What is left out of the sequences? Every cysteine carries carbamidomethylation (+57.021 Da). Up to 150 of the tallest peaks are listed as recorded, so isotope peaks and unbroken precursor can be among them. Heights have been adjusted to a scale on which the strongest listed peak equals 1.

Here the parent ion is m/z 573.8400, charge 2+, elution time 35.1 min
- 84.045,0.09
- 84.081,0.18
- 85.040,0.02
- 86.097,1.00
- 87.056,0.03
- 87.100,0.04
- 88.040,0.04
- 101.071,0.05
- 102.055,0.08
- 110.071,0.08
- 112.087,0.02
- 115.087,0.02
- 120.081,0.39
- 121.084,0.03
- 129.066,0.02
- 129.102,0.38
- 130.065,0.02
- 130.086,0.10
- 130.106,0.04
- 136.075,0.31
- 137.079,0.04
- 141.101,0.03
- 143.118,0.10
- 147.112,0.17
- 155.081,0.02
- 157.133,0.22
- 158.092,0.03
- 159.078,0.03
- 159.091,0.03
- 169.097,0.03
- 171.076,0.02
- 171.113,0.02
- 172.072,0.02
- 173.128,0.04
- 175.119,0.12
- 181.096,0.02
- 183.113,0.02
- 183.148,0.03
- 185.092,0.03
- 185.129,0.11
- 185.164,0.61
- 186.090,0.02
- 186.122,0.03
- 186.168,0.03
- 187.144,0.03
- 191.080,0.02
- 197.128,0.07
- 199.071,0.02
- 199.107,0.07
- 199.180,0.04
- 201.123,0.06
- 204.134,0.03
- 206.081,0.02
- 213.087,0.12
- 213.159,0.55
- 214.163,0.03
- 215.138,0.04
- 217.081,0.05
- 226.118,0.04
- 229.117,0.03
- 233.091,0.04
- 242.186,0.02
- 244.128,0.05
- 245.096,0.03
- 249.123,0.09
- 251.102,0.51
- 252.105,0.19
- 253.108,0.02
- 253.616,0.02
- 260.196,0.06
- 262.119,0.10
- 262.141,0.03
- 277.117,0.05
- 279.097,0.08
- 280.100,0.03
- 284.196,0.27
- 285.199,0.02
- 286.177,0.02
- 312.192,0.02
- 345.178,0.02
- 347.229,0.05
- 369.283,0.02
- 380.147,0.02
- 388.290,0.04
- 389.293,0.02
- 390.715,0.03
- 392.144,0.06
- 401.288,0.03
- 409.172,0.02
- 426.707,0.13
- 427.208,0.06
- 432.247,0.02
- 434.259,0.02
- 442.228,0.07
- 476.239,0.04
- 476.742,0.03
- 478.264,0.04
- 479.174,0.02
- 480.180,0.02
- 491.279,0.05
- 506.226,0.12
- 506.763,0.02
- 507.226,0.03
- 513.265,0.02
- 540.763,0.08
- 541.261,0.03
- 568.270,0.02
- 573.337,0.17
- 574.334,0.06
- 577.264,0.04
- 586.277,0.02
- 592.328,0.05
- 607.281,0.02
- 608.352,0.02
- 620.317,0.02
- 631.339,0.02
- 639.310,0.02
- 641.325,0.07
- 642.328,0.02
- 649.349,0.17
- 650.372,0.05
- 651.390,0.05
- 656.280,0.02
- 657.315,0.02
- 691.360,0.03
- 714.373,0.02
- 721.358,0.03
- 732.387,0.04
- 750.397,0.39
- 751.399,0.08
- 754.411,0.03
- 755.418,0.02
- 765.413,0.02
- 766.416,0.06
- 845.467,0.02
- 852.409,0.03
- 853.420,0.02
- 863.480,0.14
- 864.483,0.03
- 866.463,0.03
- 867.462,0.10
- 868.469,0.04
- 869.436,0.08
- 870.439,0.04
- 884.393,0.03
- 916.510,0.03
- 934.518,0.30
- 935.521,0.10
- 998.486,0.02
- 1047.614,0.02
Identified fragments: y1 at 147.112, y2 at 260.196, y3 at 347.229, y4 at 434.259, y5 at 491.279, y6 at 592.328, y7 at 649.349, y8 at 750.397, y9 at 863.480, y9^2 at 432.247, y10 at 934.518, b2 at 213.159, b3 at 284.196, y1-H2O at 129.102, y1-NH3 at 130.086, y2-H2O at 242.186, y7-H2O at 631.339, y8-H2O at 732.387, y9-H2O at 845.467, y10-H2O at 916.510, a2 at 185.164, internal LA-CO at 157.133, internal SL-CO at 173.128, internal SL-H2O at 183.113, internal LA at 185.129, internal IT-CO at 187.144, internal IT-H2O at 197.128, internal SL at 201.123, internal IT at 215.138, internal AIT at 286.177, internal GSSL at 345.178, Imm-K-NH3 at 84.081, Imm-L/I at 86.097, Imm-L/I+i at 87.100, y1-H2O+i at 130.106, a2+i at 186.168, b2+i at 214.163, b3+i at 285.199, y8+i at 751.399, y9+i at 864.483, y10+i at 935.521
Sequence: VLAITGTGSSLK
Conf.: 99%
Other contenders: n/a
Cleavages seen: 10 of 11
Species: Phaeodactylum tricornutum
Order taken from the database: V1-L2
Looks chimeric with: DYTDFDKIK (2+, m/z 572.78): b2 at 279.097, b3 at 380.147, y3 at 388.290, y6 at 765.413, y7 at 866.463

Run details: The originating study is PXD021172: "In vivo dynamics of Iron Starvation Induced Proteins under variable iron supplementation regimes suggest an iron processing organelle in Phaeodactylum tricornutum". The sample was prepared from Phaeodactylum tricornutum. Experimental condition: material: cells. The digestion used trypsin. Recorded on Q Exactive Plus.